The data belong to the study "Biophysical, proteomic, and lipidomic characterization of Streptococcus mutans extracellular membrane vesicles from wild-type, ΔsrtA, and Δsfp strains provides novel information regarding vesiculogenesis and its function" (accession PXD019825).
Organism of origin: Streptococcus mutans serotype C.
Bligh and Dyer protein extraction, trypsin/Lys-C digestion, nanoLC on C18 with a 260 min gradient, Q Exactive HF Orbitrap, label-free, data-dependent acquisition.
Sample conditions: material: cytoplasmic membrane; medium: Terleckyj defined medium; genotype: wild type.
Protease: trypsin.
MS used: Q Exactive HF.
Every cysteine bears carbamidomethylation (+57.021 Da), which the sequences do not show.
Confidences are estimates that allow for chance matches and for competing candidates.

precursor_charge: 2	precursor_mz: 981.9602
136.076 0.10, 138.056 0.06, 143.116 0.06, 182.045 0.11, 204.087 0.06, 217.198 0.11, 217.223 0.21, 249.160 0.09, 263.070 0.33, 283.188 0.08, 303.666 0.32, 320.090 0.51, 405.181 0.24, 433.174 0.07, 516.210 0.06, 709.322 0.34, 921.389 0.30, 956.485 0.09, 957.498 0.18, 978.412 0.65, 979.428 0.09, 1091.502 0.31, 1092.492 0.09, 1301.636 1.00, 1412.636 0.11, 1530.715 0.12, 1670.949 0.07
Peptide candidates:
1) DM(+15.99)GLTQPILGPDGFNDEK - 90%
Molecular formula: C84H131N21O31S
Error: +0.9 ppm
Cleavages seen: 8 of 17
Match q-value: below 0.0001
Protein match: ABC transporter substrate-binding protein (IGS65_000420, A0AAX1K2I9)
Location: 254-271
Precursor neutral mass: 1961.906 Da
Fragment assignments: 263.070 = b2; 320.090 = b3; 405.181 = a4; 433.174 = b4; 516.210 = b5-H2O; 709.322 = y6; 921.389 = y8; 978.412 = y9; 1091.502 = y10; 1301.636 = y12